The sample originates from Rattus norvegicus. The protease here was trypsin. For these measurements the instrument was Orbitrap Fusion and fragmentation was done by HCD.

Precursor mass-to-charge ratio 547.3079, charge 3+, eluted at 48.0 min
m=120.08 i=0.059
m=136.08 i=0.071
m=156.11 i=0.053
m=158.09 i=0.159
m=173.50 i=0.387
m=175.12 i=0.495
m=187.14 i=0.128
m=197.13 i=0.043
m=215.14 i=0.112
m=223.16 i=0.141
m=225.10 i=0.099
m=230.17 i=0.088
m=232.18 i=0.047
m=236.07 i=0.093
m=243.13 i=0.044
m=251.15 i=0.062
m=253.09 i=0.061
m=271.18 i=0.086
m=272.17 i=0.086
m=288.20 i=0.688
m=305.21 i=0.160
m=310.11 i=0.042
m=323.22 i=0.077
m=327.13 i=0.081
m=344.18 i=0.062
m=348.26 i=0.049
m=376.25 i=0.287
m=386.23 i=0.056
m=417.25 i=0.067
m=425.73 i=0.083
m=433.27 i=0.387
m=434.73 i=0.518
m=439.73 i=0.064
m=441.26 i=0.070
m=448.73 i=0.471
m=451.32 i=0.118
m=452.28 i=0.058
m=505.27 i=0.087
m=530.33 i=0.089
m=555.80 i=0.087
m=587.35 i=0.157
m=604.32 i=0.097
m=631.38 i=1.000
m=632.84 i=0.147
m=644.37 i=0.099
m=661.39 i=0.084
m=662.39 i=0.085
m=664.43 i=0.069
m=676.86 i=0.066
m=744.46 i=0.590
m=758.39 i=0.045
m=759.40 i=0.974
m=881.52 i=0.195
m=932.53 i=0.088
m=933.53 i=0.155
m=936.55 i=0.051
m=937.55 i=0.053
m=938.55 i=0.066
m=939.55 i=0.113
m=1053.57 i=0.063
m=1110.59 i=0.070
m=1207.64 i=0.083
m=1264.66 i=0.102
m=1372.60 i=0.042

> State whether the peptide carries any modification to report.
Yes, this peptide carries a TMTpro tag on the N-terminus.

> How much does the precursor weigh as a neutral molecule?
By the relation M = (m/z − 1.00728) × 3, M is 1638.902 Da.

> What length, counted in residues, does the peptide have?
The peptide is 13 residues long.

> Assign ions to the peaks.
175.12: y1 +R | 288.20: y2 +L | 417.25: y3 +E | 631.38: y5 +TL | 744.46: y6 +I | 881.52: y7 +H | 441.26: y7++ | 1053.57: y9 +GD | 1207.64: y11 +PG | 604.32: y11++ | 1264.66: y12 +G | 632.84: y12++ | 376.25: b1 +[TMTpro]-A | 433.27: b2 +G | 530.33: b3 +P | 587.35: b4 +G | 644.37: b5 +G | 759.40: b6 +D | 448.73: b7++ +H | 505.27: b8++ +I | 1110.59: b9 +T | 555.80: b9++ | 676.86: b11++ +LE | 158.09: y1-NH3 | 271.18: y2-NH3 | 439.73: b7-H2O++ | 348.26: a1 | 187.14: int IT-CO | 197.13: int IT-H2O | 215.14: int IT | 223.16: int HI-CO | 225.10: int DH-CO | 243.13: int LE | 251.15: int HI | 253.09: int DH | 310.11: int GDH | 327.13: int PGGD | 344.18: int TLE | 305.21: cleaved tag

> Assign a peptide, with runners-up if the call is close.
[TMTpro]-AGPGGDHITLELR
Match confidence: 0.99

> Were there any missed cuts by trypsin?
None.

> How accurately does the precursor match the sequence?
Error in ppm: +0.3 (calculated m/z 547.3077).

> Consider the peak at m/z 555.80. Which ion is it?
m/z 555.80 = b9++; the first 9 residues (AGPGGDHIT), charge 2+.

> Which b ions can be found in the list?
b1, b2, b3, b4, b5, b6, b7, b8, b9 and b11.